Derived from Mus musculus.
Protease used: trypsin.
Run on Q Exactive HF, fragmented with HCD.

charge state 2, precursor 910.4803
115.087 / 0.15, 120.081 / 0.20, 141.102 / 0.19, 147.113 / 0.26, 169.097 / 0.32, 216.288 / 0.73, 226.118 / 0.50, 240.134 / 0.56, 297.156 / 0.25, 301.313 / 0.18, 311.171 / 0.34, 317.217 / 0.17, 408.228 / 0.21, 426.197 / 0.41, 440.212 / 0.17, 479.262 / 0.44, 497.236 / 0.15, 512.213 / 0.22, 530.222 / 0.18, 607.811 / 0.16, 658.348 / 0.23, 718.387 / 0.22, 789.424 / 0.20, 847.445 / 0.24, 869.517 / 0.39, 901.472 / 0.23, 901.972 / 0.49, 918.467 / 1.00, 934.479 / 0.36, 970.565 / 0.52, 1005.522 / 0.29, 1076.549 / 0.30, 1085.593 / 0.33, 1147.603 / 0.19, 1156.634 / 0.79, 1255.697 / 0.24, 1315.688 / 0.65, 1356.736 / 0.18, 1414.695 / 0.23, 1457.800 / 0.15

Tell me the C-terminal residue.
K = lysine.

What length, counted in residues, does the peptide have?
16 residues.

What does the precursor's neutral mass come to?
1818.946 Da, where the mass equals 2 times (m/z − 1.00728).

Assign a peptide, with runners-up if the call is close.
QSFTTVADTPENLRLK
ID confidence: confident, 99%

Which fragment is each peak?
1156.634 is y10; 970.565 is y8; 901.972 is precursor-NH3++; 869.517 is y7; 1085.593 is y9; 147.113 is y1; 1255.697 is y11; 901.472 is precursor-H2O++; 120.081 is F immonium; 1356.736 is y12; 1457.800 is y13
Probably co-isolated: APAPAAPAAAEPQAEAPAAAASSEQSVAVK, charge 3, m/z 910.46; its peaks: 169.097 is b2; 240.134 is b3; 317.217 is y3; 479.262 is b6; 718.387 is b9; 789.424 is b10; 847.445 is y8; 918.467 is b11; 934.479 is y9; 1005.522 is y10; 1076.549 is y11; 1315.688 is y14; 1414.695 is b16